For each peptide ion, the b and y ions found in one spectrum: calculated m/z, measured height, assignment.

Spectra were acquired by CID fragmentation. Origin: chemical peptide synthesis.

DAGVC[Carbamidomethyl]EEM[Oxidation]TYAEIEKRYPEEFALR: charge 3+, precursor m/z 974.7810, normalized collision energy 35
343.161 46 b4
506.309 46 y4
590.809 70 y9²⁺
632.234 23 b6
635.351 46 y5
654.857 116 y10²⁺
719.378 163 y11²⁺
761.277 23 b7
775.920 186 y12²⁺
840.441 186 y13²⁺
861.446 999 y7
875.960 279 y14²⁺
908.312 46 b8
949.917 46 b16²⁺
957.491 256 y15²⁺
1008.015 302 y16²⁺
1009.360 186 b9
1024.510 46 y8
1031.448 46 b17²⁺
1081.533 302 y17²⁺
1146.054 139 y18²⁺
1210.576 511 y19²⁺
1282.551 325 b21²⁺
1308.706 46 y10
1340.125 23 y21²⁺
1368.636 70 y22²⁺
1374.612 23 b23²⁺

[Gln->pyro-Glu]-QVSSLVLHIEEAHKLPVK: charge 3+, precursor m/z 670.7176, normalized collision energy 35
211.108 30 b2
298.140 50 b3
343.234 130 y3
361.240 40 y6²⁺
385.172 60 b4
396.758 100 y7²⁺
456.318 90 y4
461.279 40 y8²⁺
480.779 250 b9²⁺
498.256 160 b5
525.801 20 y9²⁺
582.343 90 y10²⁺
584.413 110 y5
597.324 140 b6
609.822 20 b11²⁺
650.872 549 y11²⁺
707.414 919 y12²⁺
710.408 40 b7
713.870 60 b13²⁺
721.472 90 y6
756.948 999 y13²⁺
777.917 60 b14²⁺
792.509 50 y7
813.490 340 y14²⁺
834.459 270 b15²⁺
847.467 70 b8
857.007 170 y15²⁺
882.986 30 b16²⁺
900.523 150 y16²⁺
921.552 40 y8
932.520 649 b17²⁺
960.551 40 b9
1050.594 50 y9
1089.594 50 b10
1163.678 40 y10
1218.636 60 b11
1289.674 40 b12
1426.733 10 b13

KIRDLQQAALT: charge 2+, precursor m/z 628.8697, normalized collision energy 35
398.287 10 b3
441.761 20 b7²⁺
477.280 80 b8²⁺
503.282 30 y5
512.799 310 b9²⁺
513.314 180 b4
569.341 999 b10²⁺
744.425 10 y7
754.457 40 b6
882.516 40 b7
953.553 30 b8
1024.590 40 b9
1128.637 10 y10

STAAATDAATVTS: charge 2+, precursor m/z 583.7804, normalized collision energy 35
189.087 100 b2
207.098 300 y2
260.124 25 b3
306.166 125 y3
331.161 100 b4
402.198 300 b5
407.214 500 y4
478.251 400 y5
503.246 375 b6
549.288 375 y6
618.273 150 b7
664.315 300 y7
689.310 225 b8
760.347 525 b9
765.362 600 y8
836.400 125 y9
861.395 375 b10
907.437 100 y10
960.463 999 b11
978.474 50 y11
1061.511 175 b12

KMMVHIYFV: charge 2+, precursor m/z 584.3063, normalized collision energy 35
265.155 183 y2
339.684 50 y5²⁺
370.701 33 b6²⁺
391.183 17 b3
428.218 67 y3
452.233 150 b7²⁺
490.252 83 b4
520.259 33 y8²⁺
525.767 999 b8²⁺
541.302 50 y4
627.311 100 b5
678.361 100 y5
740.395 250 b6
777.429 33 y6
903.458 283 b7
908.470 33 y7
1039.510 100 y8
1050.526 33 b8

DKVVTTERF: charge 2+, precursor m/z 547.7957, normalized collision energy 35
166.086 30 y1
244.129 160 b2
322.187 50 y2
327.166 20 y5²⁺
343.198 260 b3
426.235 20 y7²⁺
442.266 200 b4
451.230 60 y3
465.256 150 b8²⁺
490.282 300 y8²⁺
552.278 80 y4
644.361 30 b6
653.325 539 y5
752.394 999 y6
773.404 50 b7
851.462 619 y7
929.505 20 b8

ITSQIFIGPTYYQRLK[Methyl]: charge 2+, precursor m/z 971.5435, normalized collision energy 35
430.314 60 y3
541.803 20 y8²⁺
543.314 40 b5
558.372 30 y4
570.314 30 y9²⁺
626.856 30 y10²⁺
690.382 60 b6
700.390 100 y11²⁺
721.436 50 y5
756.932 60 y12²⁺
803.466 50 b7
820.962 40 y13²⁺
860.488 20 b8
864.478 170 y14²⁺
884.499 60 y6
915.001 70 y15²⁺
985.547 10 y7
1082.599 330 y8
1139.621 999 y9
1252.705 320 y10
1399.773 400 y11
1512.773 70 b13
1668.874 10 b14
1781.958 40 b15